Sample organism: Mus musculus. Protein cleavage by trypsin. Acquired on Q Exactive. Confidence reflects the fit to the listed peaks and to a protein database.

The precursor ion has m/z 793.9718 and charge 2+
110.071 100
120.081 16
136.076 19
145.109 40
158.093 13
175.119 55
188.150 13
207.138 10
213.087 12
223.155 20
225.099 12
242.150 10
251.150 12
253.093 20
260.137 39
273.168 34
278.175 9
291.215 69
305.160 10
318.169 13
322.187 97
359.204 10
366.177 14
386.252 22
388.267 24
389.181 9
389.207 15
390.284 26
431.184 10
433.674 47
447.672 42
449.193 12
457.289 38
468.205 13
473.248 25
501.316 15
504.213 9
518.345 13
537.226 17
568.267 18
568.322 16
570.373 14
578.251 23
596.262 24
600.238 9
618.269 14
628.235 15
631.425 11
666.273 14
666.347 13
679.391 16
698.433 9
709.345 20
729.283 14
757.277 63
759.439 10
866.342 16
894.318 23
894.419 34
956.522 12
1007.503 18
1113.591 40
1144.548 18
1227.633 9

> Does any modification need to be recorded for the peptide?
Yes. Modification(s): an iTRAQ 4-plex tag on the N-terminus and an iTRAQ 4-plex tag on K11.

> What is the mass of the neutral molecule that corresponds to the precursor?
Mass (neutral) 1585.929 Da, computed as (m/z − 1.00728) × 2.

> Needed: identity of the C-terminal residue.
Lysine (K)

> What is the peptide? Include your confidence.
[iTRAQ4plex]-QLALQEEIQVK[iTRAQ4plex], 99%

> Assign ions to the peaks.
291.215 → y1
390.284 → y2
518.345 → y3
631.425 → y4
273.168 → b1
386.252 → b2
457.289 → b3
570.373 → b4
698.433 → b5
956.522 → b7
501.316 → y3-NH3
145.109 → tag ion

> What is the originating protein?
Tektin-1 (Tekt1, Q9DAJ2), residues 369 to 379.

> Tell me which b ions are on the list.
b1, b2, b3, b4, b5 and b7.

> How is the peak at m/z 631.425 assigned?
The ion y4 gives the peak at m/z 631.425; it corresponds to the last 4 residues (IQVK), charge 1+.